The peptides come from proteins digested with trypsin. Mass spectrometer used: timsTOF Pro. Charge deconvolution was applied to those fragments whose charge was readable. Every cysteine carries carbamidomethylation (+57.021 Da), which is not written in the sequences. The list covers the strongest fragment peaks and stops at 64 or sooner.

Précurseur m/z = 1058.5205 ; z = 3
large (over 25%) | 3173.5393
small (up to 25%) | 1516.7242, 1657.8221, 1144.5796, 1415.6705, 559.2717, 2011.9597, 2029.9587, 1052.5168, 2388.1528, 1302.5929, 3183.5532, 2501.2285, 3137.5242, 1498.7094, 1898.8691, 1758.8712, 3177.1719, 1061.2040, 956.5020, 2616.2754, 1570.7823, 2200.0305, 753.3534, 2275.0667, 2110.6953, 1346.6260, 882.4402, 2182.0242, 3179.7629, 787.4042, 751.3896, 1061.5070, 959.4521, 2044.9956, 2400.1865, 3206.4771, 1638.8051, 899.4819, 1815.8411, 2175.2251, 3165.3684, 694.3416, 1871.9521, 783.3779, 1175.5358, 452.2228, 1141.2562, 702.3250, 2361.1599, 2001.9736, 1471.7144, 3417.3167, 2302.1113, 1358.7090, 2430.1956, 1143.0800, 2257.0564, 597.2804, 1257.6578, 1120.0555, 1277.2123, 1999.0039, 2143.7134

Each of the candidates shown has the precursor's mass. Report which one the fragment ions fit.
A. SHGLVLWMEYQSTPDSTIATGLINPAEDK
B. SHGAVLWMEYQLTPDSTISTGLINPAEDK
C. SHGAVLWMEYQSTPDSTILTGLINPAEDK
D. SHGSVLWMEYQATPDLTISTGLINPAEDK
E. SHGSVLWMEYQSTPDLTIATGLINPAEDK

B = SHGAVLWMEYQLTPDSTISTGLINPAEDK. Matches (b and y ions) = 6 for A, 19 for B, 11 for C, 11 for D and 6 for E.

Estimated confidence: 0.99
Identified fragments: 452.2228 b5, 559.2717 y5, 751.3896 b7, 899.4819 y8, 956.5020 y9, 1052.5168 precursor-H2O^3, 1144.5796 y11, 1257.6578 y12, 1302.5929 b11, 1358.7090 y13, 1415.6705 b12, 1498.7094 b13-H2O, 1516.7242 b13, 1657.8221 y16, 1758.8712 y17, 1815.8411 b16, 1871.9521 y18, 1898.8691 b17-H2O, 2001.9736 a18, 2011.9597 b18-H2O, 2029.9587 b18, 2200.0305 b20-H2O, 2257.0564 b21-H2O, 2275.0667 b21, 2388.1528 b22, 2501.2285 b23, 3173.5393 precursor